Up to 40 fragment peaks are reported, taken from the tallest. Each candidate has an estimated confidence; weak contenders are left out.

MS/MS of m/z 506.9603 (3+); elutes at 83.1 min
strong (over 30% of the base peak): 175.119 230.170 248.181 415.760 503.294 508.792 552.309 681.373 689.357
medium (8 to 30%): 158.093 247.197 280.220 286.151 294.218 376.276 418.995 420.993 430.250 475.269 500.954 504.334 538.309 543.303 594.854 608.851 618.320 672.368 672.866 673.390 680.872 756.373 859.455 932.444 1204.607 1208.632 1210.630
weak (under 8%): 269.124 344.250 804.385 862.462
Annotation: 175.119 y1 +R, 503.294 y4 +SLQ, 618.320 y5 +D, 689.357 y6 +A, 804.385 y7 +D, 932.444 y8 +Q, 294.218 b1 2+ +[+229.1629]-K[+229.1629], 415.760 b3 2+ +QD, 508.792 b5 2+ +AD, 552.309 b6 2+ +S, 608.851 b7 2+ +L, 158.093 y1-NH3, 286.151 y2-NH3, 543.303 b6-H2O 2+, 500.954 p-H2O 3+, 230.170 tag ion
Candidate: [+229.1629]-K[+229.1629]QDADSLQR (almost certain, 99%)
Theoretical neutral mass: 1517.8567 Da
Precursor error: +1.5 ppm
Bond coverage: 8 of 8
From protein: Farnesyl pyrophosphate synthase (FDPS, P14324)
Species: Homo sapiens
Measured neutral mass: 1517.859 Da
Order taken from the database: none

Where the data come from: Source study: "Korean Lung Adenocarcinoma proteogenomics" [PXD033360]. Sample origin: Homo sapiens. Sample conditions: material: lung tissue; clinical group: never-smoker lung adenocarcinoma without EGFR or ALK alteration; extract: tryptic peptides, high-pH reversed-phase fraction, global proteome; fraction: 16. Cleavage enzyme: trypsin. Spectra were recorded on Q Exactive using HCD fragmentation.